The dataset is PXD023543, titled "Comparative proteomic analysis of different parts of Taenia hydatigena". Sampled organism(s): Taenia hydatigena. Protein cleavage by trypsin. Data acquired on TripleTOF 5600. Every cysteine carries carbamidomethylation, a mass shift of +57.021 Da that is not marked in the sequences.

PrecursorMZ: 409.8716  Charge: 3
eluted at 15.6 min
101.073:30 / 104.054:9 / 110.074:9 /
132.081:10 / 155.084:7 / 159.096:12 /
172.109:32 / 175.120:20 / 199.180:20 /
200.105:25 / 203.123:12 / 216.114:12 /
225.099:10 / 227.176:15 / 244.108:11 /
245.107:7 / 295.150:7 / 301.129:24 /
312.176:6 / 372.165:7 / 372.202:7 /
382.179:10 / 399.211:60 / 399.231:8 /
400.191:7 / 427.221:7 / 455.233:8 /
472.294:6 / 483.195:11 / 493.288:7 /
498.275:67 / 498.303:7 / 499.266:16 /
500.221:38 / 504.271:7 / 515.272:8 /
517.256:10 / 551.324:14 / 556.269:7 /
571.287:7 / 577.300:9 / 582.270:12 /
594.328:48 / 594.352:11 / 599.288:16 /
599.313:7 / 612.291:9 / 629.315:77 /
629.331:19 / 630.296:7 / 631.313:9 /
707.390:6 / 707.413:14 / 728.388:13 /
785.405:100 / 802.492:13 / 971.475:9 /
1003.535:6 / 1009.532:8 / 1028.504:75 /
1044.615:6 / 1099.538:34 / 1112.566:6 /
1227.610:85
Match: QAGWGVMVSHR
Posterior probability: 0.99
Modifications: none
Chemical formula: C53H82N18O14S
Backbone bonds with an ion: 10 of 10
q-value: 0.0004
Precursor neutral mass: 1226.593 Da
Labelled peaks:
- 104.054: immonium M
- 110.074: immonium H
- 172.109: a2
- 175.120: y1
- 200.105: b2
- 216.114: int GW-CO
- 225.099: int SH
- 244.108: int GW
- 295.150: y2-NH3
- 301.129: int GWG
- 312.176: y2
- 372.165: int AGWG
- 382.179: y3-NH3
- 399.211: y3
- 483.195: b5-NH3
- 498.275: y4
- 500.221: b5
- 582.270: b6-NH3
- 599.288: b6
- 612.291: y5-NH3
- 629.315: y5
- 728.388: y6
- 785.405: y7
- 971.475: y8
- 1028.504: y9
- 1099.538: y10